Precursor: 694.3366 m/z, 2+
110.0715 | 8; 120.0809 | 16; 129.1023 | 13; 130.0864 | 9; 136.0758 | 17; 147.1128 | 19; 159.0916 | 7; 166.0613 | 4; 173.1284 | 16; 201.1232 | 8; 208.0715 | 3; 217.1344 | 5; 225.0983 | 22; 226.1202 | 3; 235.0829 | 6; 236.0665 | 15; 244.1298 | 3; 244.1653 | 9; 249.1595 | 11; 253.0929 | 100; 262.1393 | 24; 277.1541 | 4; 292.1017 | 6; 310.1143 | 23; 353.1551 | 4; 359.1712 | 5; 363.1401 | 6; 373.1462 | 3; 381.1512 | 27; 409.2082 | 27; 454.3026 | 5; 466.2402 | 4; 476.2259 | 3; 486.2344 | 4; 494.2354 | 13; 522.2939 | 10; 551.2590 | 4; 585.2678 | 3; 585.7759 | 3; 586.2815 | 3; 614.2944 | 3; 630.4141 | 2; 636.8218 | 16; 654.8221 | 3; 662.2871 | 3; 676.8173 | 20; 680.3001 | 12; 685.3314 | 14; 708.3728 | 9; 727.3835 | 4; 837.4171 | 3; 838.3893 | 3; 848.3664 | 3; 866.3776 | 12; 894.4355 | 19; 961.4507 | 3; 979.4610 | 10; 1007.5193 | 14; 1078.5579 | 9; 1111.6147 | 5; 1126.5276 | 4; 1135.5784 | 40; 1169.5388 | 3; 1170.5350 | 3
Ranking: {"DHGALGEWLFDK": "99%"}
Calculated mass: 1386.6568 Da | Precursor error: +1.3 ppm | Intensity explained: 77% | Bond coverage: 11 of 11 | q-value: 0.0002 | From protein: Ferritin (PSYICH_LOCUS2636, A0A9P0CF50) | Position in protein: 194-205 | Taxon: Psylliodes chrysocephalus | Observed mass: 1386.659 Da | Order taken from the database: none
Fragment matches:
253.09,b2
1135.58,y10
381.15,b4
409.21,y3
262.14,y2
310.11,b3
225.10,a2
147.11,y1
894.44,y7
636.82,y11 2+
120.08,immonium F
1007.52,y8
685.33,prec-H2O 2+
129.10,y1-H2O
494.24,b5
680.30,b7
866.38,b8
522.29,y4
979.46,b9
130.09,y1-NH3
1078.56,y9
708.37,y5
110.07,immonium H
159.09,immonium W
235.08,b2-H2O
292.10,b3-H2O
363.14,b4-H2O
353.16,a4
551.26,b6
486.23,LGEW internal
1126.53,b10
466.24,a5
838.39,a8
244.13,y2-H2O
837.42,y6
662.29,b7-H2O
476.23,b5-H2O
961.45,b9-H2O
848.37,b8-H2O

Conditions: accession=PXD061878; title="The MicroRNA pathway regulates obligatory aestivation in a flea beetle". The specimen is from Psylliodes chrysocephalus. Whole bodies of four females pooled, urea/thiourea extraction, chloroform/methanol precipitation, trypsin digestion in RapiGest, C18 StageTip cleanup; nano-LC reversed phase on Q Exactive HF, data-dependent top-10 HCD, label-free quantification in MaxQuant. Sample conditions: material: whole body, adult females (pool of 4). Digested with trypsin. Spectra were acquired by HCD fragmentation.